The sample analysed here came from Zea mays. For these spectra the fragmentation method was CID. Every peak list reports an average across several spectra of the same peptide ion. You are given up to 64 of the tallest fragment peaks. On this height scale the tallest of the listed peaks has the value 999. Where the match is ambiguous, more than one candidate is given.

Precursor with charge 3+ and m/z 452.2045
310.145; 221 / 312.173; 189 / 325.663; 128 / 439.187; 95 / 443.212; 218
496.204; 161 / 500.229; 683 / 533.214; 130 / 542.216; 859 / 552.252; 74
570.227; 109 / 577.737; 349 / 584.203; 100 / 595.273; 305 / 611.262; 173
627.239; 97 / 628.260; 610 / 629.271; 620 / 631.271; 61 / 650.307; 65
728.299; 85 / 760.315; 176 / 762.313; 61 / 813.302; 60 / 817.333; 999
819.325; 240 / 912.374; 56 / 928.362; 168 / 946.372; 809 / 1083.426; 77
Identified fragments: 312.173 y2 +HR, 443.212 y3 +M, 500.229 y4 +G, 629.271 y5 +E, 760.315 y6 +M, 817.333 y7 +G, 946.372 y8 +E, 1083.426 y9 +H, 542.216 y9 2+, 577.737 y10 2+ +A, 628.260 y11 2+ +T, 595.273 b6, 912.374 b9 +MEG, 611.262 y5-H2O, 928.362 y8-H2O, 533.214 y9-H2O 2+, 310.145 internal TAH, 439.187 internal TAHE
Putative peptide: VTAHEGMEGMHR [confident, 99%]
Modifications: none; Molecular formula: C54H87N19O18S2; Theoretical neutral mass: 1353.5918 Da; Bonds covered: 10 of 11; Order not shown by the fragments: H11-R12